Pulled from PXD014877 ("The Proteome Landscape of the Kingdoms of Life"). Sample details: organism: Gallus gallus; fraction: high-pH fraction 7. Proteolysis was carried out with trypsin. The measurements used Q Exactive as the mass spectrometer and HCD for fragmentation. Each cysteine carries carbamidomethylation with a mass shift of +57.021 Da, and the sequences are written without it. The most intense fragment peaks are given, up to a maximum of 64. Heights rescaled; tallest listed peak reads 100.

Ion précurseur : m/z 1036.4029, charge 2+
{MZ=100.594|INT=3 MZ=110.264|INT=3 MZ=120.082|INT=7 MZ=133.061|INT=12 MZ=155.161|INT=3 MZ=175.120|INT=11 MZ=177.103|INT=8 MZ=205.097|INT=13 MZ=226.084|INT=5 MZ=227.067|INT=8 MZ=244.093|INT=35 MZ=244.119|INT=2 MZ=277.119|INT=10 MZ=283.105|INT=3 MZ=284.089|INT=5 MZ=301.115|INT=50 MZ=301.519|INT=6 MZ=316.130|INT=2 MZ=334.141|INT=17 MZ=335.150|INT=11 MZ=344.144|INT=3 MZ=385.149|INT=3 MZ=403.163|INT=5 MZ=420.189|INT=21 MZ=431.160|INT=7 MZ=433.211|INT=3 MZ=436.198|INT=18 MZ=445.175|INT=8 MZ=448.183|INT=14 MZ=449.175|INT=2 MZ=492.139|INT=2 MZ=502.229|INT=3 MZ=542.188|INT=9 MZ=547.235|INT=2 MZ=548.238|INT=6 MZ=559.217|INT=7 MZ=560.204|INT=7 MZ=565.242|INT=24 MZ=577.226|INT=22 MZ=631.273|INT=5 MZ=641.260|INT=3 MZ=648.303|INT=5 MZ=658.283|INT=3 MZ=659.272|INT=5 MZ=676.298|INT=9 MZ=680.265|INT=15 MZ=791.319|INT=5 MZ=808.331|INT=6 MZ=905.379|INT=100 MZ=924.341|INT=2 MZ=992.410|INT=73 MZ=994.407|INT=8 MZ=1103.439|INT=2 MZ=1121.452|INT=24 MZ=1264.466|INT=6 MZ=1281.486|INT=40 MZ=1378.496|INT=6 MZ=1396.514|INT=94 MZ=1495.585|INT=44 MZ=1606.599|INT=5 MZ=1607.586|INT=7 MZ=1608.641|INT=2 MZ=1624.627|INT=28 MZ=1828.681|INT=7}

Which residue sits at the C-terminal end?
It is arginine (R).

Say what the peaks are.
175.120 y1+
335.150 y2+
436.198 y3+
565.242 y4+
680.265 y5+
808.331 y6+
905.379 y7+
992.410 y8+
1121.452 y9+
1281.486 y10+
1396.514 y11+
1495.585 y12+
1624.627 y13+
244.093 b2+
301.115 b3+
448.183 b4+
577.226 b5+
676.298 b6+
791.319 b7+
1264.466 b11+
547.235 y4-H2O+
1103.439 y9-H2O+
1378.496 y11-H2O+
1606.599 y13-H2O+
1607.586 y13-NH3+
226.084 b2-H2O+
227.067 b2-NH3+
283.105 b3-H2O+
284.089 b3-NH3+
431.160 b4-NH3+
559.217 b5-H2O+
560.204 b5-NH3+
658.283 b6-H2O+
659.272 b6-NH3+
420.189 a4+
648.303 a6+
177.103 internal GF-CO
205.097 internal GF
277.119 internal FE
316.130 internal GFE-H2O
334.141 internal GFE
344.144 internal EVD
433.211 internal GFEV
492.139 internal DCES
120.082 F immonium

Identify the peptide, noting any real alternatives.
1. DQGFEVDCESPQDETCR, confident, 99%

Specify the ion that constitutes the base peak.
m/z 905.379, ion y7+, the last 7 residues (PQDETCR), charge 1+.